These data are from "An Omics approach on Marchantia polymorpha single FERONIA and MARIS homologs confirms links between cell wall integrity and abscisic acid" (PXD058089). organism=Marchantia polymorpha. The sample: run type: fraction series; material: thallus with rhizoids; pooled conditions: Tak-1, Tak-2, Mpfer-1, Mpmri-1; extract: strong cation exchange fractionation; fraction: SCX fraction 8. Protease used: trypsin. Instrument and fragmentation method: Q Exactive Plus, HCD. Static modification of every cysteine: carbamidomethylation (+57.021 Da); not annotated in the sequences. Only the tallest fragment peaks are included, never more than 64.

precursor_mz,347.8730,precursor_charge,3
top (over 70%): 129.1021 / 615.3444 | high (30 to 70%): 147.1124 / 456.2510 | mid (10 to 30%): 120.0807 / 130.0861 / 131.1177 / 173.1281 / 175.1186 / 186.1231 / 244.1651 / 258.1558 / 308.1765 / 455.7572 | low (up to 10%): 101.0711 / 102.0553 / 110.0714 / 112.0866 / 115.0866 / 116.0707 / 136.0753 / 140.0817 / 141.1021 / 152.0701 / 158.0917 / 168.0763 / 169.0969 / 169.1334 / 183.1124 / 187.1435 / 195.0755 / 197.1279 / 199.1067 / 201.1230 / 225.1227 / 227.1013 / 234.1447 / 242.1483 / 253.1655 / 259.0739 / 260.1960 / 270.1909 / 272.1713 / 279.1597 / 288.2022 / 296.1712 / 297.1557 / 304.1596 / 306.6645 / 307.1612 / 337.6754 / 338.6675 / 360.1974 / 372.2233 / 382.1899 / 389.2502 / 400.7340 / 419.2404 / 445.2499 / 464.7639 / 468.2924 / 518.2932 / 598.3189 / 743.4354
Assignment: LQGKPETLR
Certainty: secure
Modifications: none; Calculated monoisotopic mass: 1040.5978 Da; Error: -0.6 ppm; Intensity explained: 41%; Bonds covered: 8 of 8; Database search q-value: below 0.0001; Measured neutral mass: 1040.597 Da; Order taken from the database: none
Peaks accounted for: 175.1186: y1, 288.2022: y2, 389.2502: y3, 518.2932: y4, 615.3444: y5, 308.1765: y5 2+, 743.4354: y6, 372.2233: y6 2+, 400.7340: y7 2+, 464.7639: y8 2+, 242.1483: b2, 158.0917: y1-NH3, 270.1909: y2-H2O, 186.1231: y3-H2O 2+, 598.3189: y5-NH3, 455.7572: y8-H2O 2+, 456.2510: y8-NH3 2+, 225.1227: b2-NH3, 101.0711: Imm-Q, 102.0553: Imm-E, 112.0866: Imm-R-NH3